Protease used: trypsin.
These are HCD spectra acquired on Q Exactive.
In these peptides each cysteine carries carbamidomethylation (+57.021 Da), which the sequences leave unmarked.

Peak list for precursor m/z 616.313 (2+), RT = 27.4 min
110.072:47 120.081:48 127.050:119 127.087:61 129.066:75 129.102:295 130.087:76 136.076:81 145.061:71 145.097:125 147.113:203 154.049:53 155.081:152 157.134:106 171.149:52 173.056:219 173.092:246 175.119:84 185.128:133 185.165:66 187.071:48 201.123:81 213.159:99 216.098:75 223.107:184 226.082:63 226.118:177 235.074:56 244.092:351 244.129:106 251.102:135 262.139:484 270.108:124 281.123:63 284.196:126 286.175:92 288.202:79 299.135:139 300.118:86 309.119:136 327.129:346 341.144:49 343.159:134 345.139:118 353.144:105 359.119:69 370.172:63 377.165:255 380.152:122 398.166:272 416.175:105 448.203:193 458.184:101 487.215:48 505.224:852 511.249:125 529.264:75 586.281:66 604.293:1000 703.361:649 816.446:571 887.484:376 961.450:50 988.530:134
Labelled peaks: y1+ +K 147.113, y2+ +D 262.139, y3+ +D 377.165, y4+ +A 448.203, y5+ +G 505.224, y6+ +V 604.293, y7+ +V 703.361, y8+ +L 816.446, y9+ +A 887.484, y10+ +T 988.530, b2+ +GD 173.056, b3+ +A 244.092, b4+ +T 345.139, b5+ +A 416.175, b6+ +L 529.264, y1-H2O+ 129.102, y1-NH3+ 130.087, y2-H2O+ 244.129, y5-H2O+ 487.215, y6-H2O+ 586.281, b3-H2O+ 226.082, b4-H2O+ 327.129, b5-H2O+ 398.166, b6-H2O+ 511.249, a2+ 145.061, a3+ 216.098, internal GA 129.066, internal AT-CO 145.097, internal AT-H2O 155.081, internal AL-CO 157.134, internal AT 173.092, internal AL 185.128, internal LV-CO 185.165, internal DA 187.071, internal LV 213.159, internal ALV 284.196, internal TAL 286.175, internal VGAD 343.159, internal GADD 359.119
Likeliest peptide: GDATALVVGADDK (99%)
Chemical formula: C51H86N14O21 | Monoisotopic mass: 1230.6092 Da | Matched intensity: 79%